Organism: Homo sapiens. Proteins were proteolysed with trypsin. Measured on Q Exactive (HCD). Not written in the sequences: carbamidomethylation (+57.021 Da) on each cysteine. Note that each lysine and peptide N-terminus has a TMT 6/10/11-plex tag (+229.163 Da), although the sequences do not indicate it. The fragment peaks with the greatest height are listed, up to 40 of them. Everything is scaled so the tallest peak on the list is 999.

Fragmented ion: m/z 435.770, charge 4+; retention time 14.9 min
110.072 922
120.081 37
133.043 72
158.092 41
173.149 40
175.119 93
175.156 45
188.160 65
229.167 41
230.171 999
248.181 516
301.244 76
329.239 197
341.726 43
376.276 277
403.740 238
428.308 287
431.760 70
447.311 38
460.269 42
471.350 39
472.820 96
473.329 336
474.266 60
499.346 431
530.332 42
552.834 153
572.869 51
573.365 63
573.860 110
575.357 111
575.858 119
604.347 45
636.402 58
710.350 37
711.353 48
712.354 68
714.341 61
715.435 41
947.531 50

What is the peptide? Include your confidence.
VVAHCNKPK, 99%

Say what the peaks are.
m/z 376.28: y1
m/z 473.33: y2
m/z 472.82: y4++
m/z 552.83: y5++
m/z 329.24: b1
m/z 428.31: b2
m/z 499.35: b3
m/z 636.40: b4
m/z 301.24: a1
m/z 471.35: a3
m/z 110.07: H immonium
m/z 133.04: C(cam) immonium
m/z 230.17: intact tag

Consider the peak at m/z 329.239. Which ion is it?
The identity of the m/z 329.239 peak is b1: the first residue (V), charge 1+.